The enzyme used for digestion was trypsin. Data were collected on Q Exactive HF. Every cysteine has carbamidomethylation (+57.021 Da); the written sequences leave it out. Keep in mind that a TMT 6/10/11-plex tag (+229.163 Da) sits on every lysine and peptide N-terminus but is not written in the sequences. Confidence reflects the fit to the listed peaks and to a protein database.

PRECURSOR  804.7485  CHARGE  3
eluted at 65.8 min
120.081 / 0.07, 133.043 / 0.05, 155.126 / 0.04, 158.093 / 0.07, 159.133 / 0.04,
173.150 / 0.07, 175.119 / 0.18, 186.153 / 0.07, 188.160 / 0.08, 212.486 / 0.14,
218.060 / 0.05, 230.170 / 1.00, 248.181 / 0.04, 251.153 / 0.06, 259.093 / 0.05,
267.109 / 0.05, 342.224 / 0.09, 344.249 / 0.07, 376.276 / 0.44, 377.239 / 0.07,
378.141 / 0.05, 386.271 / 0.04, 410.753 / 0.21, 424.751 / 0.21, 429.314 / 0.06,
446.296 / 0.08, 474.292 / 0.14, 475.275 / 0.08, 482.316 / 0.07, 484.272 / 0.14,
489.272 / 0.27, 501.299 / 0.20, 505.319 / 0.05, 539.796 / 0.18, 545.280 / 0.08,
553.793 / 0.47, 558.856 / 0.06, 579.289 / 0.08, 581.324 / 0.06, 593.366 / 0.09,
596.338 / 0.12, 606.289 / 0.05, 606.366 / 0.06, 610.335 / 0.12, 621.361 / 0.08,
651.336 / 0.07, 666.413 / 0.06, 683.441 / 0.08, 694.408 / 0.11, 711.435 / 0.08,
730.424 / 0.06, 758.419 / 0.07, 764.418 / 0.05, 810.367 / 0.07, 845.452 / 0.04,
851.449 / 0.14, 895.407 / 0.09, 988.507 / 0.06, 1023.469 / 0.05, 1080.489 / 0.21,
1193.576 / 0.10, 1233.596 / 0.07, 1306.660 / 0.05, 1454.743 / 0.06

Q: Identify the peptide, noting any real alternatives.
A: RDPLHEELLGQGCVFQER - 0.99

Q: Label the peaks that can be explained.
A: 230.170 tag ion, 553.793 b7 2+, 489.272 b6 2+, 424.751 b5 2+, 1080.489 y9, 501.299 b2, 175.119 y1, 484.272 b2-NH3, 610.335 b8 2+, 694.408 b4-NH3, 1193.576 y10, 895.407 y7, 711.435 b4, 545.280 b7-NH3 2+, 579.289 y4, 683.441 a4, 120.081 Imm-F, 158.093 y1-NH3, 581.324 b3-NH3, 251.153 b2 2+, 133.043 Imm-C(cam), 606.289 int PLHEE, 1306.660 y11, 1023.469 y8, 386.271 b1

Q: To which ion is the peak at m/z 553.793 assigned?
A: m/z 553.793 is assigned as b7 2+, that is, the first 7 residues (RDPLHEE), charge 2+.

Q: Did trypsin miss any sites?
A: missed=1; after R1.

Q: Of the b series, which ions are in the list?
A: b1, b2, b4, b5, b6, b7 and b8.